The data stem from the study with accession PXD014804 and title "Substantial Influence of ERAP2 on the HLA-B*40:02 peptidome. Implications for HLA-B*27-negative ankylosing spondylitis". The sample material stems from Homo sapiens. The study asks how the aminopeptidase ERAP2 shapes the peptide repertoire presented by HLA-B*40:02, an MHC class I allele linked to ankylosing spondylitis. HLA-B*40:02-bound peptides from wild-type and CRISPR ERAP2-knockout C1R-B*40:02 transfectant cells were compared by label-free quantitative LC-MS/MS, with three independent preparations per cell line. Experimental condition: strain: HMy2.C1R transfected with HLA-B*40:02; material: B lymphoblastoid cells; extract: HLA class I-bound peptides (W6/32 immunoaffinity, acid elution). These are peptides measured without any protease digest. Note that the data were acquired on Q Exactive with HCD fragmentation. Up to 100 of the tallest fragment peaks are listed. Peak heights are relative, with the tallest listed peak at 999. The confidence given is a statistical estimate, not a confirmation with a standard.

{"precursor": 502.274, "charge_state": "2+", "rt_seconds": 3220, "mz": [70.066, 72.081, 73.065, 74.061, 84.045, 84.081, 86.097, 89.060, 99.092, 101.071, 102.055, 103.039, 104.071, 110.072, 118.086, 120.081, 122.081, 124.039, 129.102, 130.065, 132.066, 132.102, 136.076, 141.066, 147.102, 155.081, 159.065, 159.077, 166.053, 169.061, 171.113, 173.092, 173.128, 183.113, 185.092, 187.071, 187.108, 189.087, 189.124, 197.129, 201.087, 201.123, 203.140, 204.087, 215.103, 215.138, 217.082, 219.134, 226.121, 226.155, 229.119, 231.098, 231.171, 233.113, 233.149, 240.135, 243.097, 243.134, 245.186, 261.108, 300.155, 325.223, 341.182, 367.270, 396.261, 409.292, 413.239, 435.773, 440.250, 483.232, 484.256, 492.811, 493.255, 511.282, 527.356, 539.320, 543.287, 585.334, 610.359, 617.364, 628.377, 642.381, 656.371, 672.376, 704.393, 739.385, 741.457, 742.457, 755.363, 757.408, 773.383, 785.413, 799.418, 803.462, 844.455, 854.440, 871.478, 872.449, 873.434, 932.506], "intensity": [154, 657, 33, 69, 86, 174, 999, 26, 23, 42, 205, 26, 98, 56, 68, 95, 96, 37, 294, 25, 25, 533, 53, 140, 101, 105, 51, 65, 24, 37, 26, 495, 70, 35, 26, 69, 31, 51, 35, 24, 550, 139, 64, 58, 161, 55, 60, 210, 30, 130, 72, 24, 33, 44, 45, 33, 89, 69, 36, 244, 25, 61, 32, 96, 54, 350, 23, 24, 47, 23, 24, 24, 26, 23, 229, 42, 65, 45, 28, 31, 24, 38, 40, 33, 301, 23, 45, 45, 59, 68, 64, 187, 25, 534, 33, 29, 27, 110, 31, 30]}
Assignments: y1 132.102, y2 219.134, y5 617.364, y6 704.393, y7 803.462, y8 932.506, b2 201.087, b3 300.155, b5 543.287, b6 656.371, b7 785.413, b8 872.449, y2-H2O 201.123, b8-H2O 854.440, a2 173.092, a6 628.377, a8 844.455, internal VS 187.108, internal ES-CO 189.087, internal IE-CO 215.138, internal ES 217.082, internal EV 229.119, internal IE 243.134, Imm-V 72.081, Imm-E-H2O 84.045, Imm-L/I 86.097, Imm-E 102.055
Candidate: AEVSRIESL
Posterior probability: 99%
Modified residues: none | Molecular formula: C42H74N12O16 | Monoisotopic mass: 1002.5346 Da | Cleavages seen: 8 of 8 | Protein: Leucine carboxyl methyltransferase 1 (LCMT1, Q9UIC8) | Observed mass: 1002.533 Da